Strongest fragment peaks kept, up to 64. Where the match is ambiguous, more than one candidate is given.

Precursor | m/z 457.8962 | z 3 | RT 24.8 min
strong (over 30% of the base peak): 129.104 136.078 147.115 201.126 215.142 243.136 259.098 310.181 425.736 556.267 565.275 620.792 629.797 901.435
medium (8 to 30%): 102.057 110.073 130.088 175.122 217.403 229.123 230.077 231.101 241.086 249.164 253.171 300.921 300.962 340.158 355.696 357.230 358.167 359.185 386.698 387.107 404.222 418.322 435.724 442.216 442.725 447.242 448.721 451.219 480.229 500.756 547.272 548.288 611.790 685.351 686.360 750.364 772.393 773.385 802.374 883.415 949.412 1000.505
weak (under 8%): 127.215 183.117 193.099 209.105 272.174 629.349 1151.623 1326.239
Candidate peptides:
- IEEVESHTHYK [0.99]
Chemical formula: C60H90N16O21
Theoretical neutral mass: 1370.6466 Da
Protein: Pentapeptide repeat-containing protein (RAK27_01560, A0AAW9K1Y5)
Residues: 21-31
Protein's organism: Carnobacterium maltaromaticum
Order not fixed by the main ion series: none
Fragment annotation: 136.078 = Imm-Y; 215.142 = a2; 620.792 = y10-18^2; 129.104 = y1-18; 556.267 = y9-18^2; 147.115 = y1; 629.797 = y10^2; 243.136 = b2; 565.275 = y9^2; 901.435 = y7; 259.098 = internal-EE; 310.181 = y2; 201.126 = internal-EV-28; 102.057 = Imm-E; 772.393 = y6; 500.756 = y8^2; 130.088 = y1-17; 229.123 = internal-EV; 110.073 = Imm-H; 548.288 = y4; 231.101 = internal-EE-28; 447.242 = y3; 241.086 = internal-EE-18; 1000.505 = y8; 386.698 = y6^2; 442.216 = y7-18^2; 451.219 = y7^2; 883.415 = y7-18; 358.167 = internal-EEV; 685.351 = y5

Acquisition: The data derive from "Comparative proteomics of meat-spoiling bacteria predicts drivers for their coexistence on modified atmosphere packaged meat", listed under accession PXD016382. Sample conditions: material: bacterial cells; medium: meat simulation medium; time: exponential growth phase. Digest: trypsin. The peptide ions were fragmented by HCD; the mass spectrometer was Q Exactive HF-X.